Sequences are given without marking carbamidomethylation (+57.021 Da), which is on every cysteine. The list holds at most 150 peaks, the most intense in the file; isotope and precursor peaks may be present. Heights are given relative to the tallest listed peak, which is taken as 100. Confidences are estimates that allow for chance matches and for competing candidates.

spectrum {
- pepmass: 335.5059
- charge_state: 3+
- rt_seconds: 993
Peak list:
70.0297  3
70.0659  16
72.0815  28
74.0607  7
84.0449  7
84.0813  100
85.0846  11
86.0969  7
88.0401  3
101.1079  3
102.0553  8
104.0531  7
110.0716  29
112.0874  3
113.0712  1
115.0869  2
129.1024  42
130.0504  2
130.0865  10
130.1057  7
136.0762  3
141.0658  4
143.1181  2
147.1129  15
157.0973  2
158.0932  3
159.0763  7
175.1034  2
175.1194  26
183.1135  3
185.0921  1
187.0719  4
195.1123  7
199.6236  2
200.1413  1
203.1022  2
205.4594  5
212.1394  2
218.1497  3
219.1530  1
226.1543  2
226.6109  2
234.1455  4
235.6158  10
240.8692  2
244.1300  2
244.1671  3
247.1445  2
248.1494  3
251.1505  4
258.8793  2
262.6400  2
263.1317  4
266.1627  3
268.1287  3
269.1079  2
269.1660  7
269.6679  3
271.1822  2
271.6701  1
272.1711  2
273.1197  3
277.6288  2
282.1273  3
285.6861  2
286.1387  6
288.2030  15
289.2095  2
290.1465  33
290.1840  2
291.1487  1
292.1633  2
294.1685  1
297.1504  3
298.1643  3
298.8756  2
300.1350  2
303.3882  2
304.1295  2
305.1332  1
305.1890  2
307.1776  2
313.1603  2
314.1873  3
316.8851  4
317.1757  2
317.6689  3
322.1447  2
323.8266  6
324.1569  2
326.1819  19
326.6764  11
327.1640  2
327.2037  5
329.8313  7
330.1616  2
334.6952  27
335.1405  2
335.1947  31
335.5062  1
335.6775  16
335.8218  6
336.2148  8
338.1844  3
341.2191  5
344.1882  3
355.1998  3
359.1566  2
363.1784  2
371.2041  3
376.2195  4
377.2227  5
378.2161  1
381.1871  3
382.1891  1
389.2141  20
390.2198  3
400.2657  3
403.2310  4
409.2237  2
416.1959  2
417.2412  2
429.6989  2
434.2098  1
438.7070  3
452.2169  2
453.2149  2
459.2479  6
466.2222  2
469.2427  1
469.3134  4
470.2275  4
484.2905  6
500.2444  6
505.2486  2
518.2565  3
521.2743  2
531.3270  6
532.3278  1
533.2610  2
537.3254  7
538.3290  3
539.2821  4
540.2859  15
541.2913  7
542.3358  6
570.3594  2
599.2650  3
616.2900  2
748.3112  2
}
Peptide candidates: {"KKDDEVDR": "high, 99%"}
Chemical formula: C40H69N13O17; Calculated monoisotopic mass: 1003.4934 Da; Mass error: +2.4 ppm; Cleavages seen: 6 of 7; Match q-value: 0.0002; From protein: Inositol 1,4,5-trisphosphate-gated calcium channel ITPR1 (ITPR1, Q14643); Measured neutral mass: 1003.496 Da; Order not fixed by the main ion series: none
Interpreted peaks: imm(K-17) 84.0813, b2^2 129.1024, y2 290.1465, imm(V) 72.0815, y1 175.1194, y3 389.2141, imm(K-17) isotope 85.0846, b4-17^2 235.6158, imm(E) 102.0553, imm(E-18) 84.0449, precursor-17^3 329.8313, y3^2 195.1123, y4-18 500.2444, b4-17 470.2275, a1 101.1079, imm(R-17) 112.0874, imm(D) 88.0401, y4 518.2565, b5-17 599.2650, y7^2 438.7070, y3 isotope 390.2198, y1-17 158.0932, y3-18 371.2041, b3-17 355.1998, y2-17 273.1197, b4^2 244.1300, y7-18^2 429.6989, y6 748.3112, b5-17^2 300.1350, int KDD 359.1566, b5 616.2900, b4-18 469.2427, y2 isotope 291.1487, precursor^3 335.5062

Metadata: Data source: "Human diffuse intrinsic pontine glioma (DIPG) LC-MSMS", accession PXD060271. The analysed material came from Homo sapiens. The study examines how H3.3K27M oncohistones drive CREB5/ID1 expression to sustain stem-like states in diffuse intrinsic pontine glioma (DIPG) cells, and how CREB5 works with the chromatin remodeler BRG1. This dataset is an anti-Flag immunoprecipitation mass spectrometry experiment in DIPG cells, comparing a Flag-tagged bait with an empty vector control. The sample: material: cells; extract: anti-Flag immunoprecipitation. The peptides come from proteins digested with trypsin. Data were collected with HCD fragmentation on Q Exactive HF.